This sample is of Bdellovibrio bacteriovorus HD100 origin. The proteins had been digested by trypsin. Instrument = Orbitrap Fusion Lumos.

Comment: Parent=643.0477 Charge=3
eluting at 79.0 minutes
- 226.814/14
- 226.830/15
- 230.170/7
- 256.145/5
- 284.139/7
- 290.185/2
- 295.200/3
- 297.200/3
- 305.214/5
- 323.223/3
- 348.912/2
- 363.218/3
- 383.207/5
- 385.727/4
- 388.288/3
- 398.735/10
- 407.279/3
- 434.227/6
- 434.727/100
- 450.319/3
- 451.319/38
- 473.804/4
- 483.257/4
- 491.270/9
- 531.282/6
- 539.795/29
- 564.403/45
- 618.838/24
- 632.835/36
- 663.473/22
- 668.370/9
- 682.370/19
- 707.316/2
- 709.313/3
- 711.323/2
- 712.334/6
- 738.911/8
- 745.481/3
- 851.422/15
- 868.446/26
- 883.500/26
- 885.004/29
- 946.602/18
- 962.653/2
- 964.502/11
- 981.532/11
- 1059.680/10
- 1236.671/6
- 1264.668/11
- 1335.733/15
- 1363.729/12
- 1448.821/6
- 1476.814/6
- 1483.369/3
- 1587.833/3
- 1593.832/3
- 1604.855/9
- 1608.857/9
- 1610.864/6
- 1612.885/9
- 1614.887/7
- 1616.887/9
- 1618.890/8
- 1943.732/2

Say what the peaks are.
451.319 [y1 +K(tmtpro)] | 564.403 [y2 +L] | 663.473 [y3 +V] | 946.602 [y5 +PW] | 473.804 [y5(2+)] | 1059.680 [y6 +L] | 868.446 [b4] | 434.727 [b4(2+)] | 981.532 [b5 +L] | 491.270 [b5(2+)] | 539.795 [b6(2+) +P] | 1264.668 [b7 +W] | 632.835 [b7(2+)] | 1363.729 [b8 +V] | 682.370 [b8(2+)] | 1476.814 [b9 +L] | 738.911 [b9(2+)] | 851.422 [b4-17] | 964.502 [b5-17] | 531.282 [b6-17(2+)] | 1236.671 [a7] | 1335.733 [a8] | 1448.821 [a9] | 256.145 [int PW-28] | 284.139 [int PW] | 383.207 [int PWV] | 305.214 [whole tag]

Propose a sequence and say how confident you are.
(tmtpro)-YREDLPWVLK(tmtpro), probability 99%

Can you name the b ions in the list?
b4, b5, b6, b7, b8 and b9.

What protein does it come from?
ABC-type multidrug transporter with fused ATPase and permease domains (Bd2543, Q6MK68), residues 392 to 401.

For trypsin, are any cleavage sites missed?
1 altogether: after R2.

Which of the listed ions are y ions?
y1, y2, y3, y5 and y6.